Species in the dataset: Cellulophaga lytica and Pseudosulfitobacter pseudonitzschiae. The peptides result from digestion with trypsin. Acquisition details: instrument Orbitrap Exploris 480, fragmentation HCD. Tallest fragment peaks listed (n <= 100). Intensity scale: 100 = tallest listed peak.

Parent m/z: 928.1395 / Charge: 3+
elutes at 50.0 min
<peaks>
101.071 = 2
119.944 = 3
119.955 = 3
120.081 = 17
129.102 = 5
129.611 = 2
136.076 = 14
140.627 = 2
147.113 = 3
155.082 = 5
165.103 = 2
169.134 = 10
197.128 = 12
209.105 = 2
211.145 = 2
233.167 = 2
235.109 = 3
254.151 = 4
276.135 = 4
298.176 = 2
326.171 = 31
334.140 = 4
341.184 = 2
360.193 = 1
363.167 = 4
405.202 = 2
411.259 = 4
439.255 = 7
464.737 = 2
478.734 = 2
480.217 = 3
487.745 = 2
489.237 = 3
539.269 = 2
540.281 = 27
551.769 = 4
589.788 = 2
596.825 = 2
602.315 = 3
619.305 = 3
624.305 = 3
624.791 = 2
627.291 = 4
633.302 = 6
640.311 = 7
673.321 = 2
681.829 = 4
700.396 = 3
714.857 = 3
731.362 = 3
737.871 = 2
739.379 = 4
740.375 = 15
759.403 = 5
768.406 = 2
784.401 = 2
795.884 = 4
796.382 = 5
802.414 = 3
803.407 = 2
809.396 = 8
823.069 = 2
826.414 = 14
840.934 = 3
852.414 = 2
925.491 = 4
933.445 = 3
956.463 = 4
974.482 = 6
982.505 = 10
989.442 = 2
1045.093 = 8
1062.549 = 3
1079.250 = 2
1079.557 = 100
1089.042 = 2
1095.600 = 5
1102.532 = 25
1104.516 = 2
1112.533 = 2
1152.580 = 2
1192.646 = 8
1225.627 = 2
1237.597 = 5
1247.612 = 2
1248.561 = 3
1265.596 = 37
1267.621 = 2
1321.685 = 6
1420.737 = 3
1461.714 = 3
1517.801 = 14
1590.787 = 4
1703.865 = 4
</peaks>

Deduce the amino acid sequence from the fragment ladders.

In neutral form, the 3+ precursor at m/z 928.1395 has a mass of 2781.397 Da.

y series | from C-terminus | start H2O + H+ (19.018):
y1 147.113: +128.095 = K
y? 539.269: +392.156 = an unassigned stretch
y? 640.311: +101.042 = T
y? 739.379: +99.068 = V
y? 826.414: +87.035 = S
y? 925.491: +99.077 = V
y? 982.505: +57.014 = G
y? 1079.557: +97.052 = P
y? 1192.646: +113.089 = L/I
y? 1321.685: +129.039 = E
y? 1420.737: +99.052 = V
y? 1517.801: +97.064 = P
From the end of the y ladder to the whole peptide (MH+): 1264.60 = an unassigned stretch

Beginning at a proton (1.007), read the b ions from the N-terminus:
b2 209.105: +208.098 = possibly A + H
b? 480.217: +271.112 = possibly D + R
b? 627.291: +147.074 = F
b? 740.375: +113.084 = L/I
b? 974.482: +234.107 = possibly A + Y, or F + S, or H + P
b? 1102.532: +128.050 = Q
b? 1265.596: +163.064 = Y
b? 1461.714: +196.118 = possibly P + V

So far the sequence reads <gap 208.098><gap 271.112>FL<gap 234.107>QYPVELPGVSVT<gap 392.156>K, with masses in place of the unread parts. I and L are not distinguished.

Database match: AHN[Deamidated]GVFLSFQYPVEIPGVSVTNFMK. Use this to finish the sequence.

208.098 Da is AH, whose residues add up to 208.096.
271.112 Da is N[Deamidated]GV, whose residues add up to 271.117.
234.107 Da is SF, whose residues add up to 234.100.
392.156 Da is NFM, whose residues add up to 392.152.
The whole peptide comes to 2781.384 Da, against 2781.397 measured.

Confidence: highly likely
Peak identities:
101.071	Q immonium
120.081	F immonium
129.102	y1-H2O
136.076	Y immonium
147.113	y1
155.082	internal-PG
169.134	internal-PV-CO
197.128	internal-PV
209.105	b2
211.145	internal-IP
235.109	internal-SF
254.151	internal-PGV
276.135	internal-FQ
326.171	internal-PVE
341.184	internal-PGVS
360.193	internal-YPV
363.167	internal-SFQ
405.202	b8-H2O²⁺
439.255	internal-PVEI
478.734	b9-H2O²⁺
480.217	b5
487.745	b9²⁺
489.237	internal-YPVE
539.269	y4
540.281	y10²⁺
551.769	b10²⁺
596.825	y11²⁺
624.305	b11-H2O²⁺
624.791	b11-NH3²⁺
627.291	b6
633.302	b11²⁺
640.311	y5
673.321	b12-NH3²⁺
681.829	b12²⁺
731.362	b13²⁺
739.379	y6
740.375	b7
759.403	y14²⁺
795.884	b14²⁺
796.382	b14²⁺ 13C
809.396	b8-H2O
826.414	y7
840.934	y15²⁺
852.414	b15²⁺
925.491	y8
956.463	b9-H2O
974.482	b9
982.505	y9
1062.549	y10-NH3
1079.557	y10
1102.532	b10
1192.646	y11
1237.597	a11
1248.561	b11-NH3
1265.596	b11
1321.685	y12
1420.737	y13
1461.714	b13
1517.801	y14
1590.787	b14
1703.865	b15